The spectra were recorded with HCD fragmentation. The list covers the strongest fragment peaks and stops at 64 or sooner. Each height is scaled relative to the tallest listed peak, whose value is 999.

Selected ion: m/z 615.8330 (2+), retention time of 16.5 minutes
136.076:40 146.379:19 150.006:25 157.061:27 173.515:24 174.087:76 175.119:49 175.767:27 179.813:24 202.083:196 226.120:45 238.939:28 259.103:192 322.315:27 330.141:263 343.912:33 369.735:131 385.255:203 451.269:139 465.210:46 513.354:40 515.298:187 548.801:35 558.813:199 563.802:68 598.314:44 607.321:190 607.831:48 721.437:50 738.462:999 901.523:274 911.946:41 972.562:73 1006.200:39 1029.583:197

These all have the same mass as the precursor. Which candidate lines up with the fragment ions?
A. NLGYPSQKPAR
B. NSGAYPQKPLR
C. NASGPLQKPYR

B; NSGAYPQKPLR.

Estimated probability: 99%
Peak labels: 136.076 -> Y immonium | 174.087 -> a2 | 175.119 -> y1 | 202.083 -> b2 | 226.120 -> internal-PQ | 259.103 -> b3 | 330.141 -> b4 | 369.735 -> y6^2 | 385.255 -> y3 | 451.269 -> y7^2 | 513.354 -> y4 | 515.298 -> y9^2 | 558.813 -> y10^2 | 607.321 -> prec-NH3^2 | 721.437 -> y6-NH3 | 738.462 -> y6 | 901.523 -> y7 | 972.562 -> y8 | 1029.583 -> y9